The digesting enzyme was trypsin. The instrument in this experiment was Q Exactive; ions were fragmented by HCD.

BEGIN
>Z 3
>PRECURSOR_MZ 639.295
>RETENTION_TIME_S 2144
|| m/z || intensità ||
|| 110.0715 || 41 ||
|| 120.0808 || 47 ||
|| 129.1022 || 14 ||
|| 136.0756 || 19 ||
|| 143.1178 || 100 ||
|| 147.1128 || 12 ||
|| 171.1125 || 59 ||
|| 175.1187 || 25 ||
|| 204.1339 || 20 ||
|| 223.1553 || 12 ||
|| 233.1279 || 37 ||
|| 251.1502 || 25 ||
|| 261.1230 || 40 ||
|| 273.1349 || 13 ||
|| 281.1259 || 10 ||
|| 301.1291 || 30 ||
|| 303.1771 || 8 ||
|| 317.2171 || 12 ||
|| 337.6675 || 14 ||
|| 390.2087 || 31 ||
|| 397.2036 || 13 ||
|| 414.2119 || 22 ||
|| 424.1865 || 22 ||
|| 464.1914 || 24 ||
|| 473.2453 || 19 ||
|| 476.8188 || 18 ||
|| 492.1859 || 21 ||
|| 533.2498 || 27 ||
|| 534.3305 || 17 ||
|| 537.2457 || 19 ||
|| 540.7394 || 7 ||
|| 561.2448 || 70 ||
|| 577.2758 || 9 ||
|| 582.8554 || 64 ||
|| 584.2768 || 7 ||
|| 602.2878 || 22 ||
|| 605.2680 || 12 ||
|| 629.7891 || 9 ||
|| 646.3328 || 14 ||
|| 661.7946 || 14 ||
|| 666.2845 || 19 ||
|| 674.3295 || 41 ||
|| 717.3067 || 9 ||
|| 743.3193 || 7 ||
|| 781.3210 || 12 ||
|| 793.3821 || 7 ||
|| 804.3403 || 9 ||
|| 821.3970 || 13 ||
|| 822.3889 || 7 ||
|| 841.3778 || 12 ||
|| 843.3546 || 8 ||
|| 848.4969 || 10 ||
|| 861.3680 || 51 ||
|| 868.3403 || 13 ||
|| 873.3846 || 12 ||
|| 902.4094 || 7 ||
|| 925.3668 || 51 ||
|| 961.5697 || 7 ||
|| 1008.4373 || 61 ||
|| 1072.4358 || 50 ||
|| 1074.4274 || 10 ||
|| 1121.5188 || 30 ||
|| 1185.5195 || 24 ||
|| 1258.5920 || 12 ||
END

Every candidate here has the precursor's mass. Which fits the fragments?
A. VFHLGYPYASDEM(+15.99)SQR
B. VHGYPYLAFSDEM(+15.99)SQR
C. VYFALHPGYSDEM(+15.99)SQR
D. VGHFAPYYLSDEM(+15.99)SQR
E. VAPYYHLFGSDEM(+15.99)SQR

Choice E, VAPYYHLFGSDEM(+15.99)SQR. Counting the matched b and y ions gives 7 for A, 7 for B, 7 for C, 7 for D and 14 for E.

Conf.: 99%
Annotated peaks:
  175.12 y1
  303.18 y2
  390.21 y3
  537.25 y4
  666.28 y5
  781.32 y6
  868.34 y7
  925.37 y8
  1072.44 y9
  1185.52 y10
  661.79 y11++
  743.32 y12++
  873.38 y14++
  171.11 b2
  473.25 y4-CH4SO
  602.29 y5-CH4SO
  861.37 y8-CH4SO
  1008.44 y9-CH4SO
  1121.52 y10-CH4SO
  629.79 y11-CH4SO++
  841.38 y14-CH4SO++
  143.12 a2
  414.21 int(YHL)
  424.19 int(PYY)
  464.19 int(YYH)
  561.24 int(PYYH)
  577.28 int(YYHL)
  674.33 int(PYYHL)
  821.40 int(PYYHLF)
  110.07 Imm-H
  120.08 Imm-F
  136.08 Imm-Y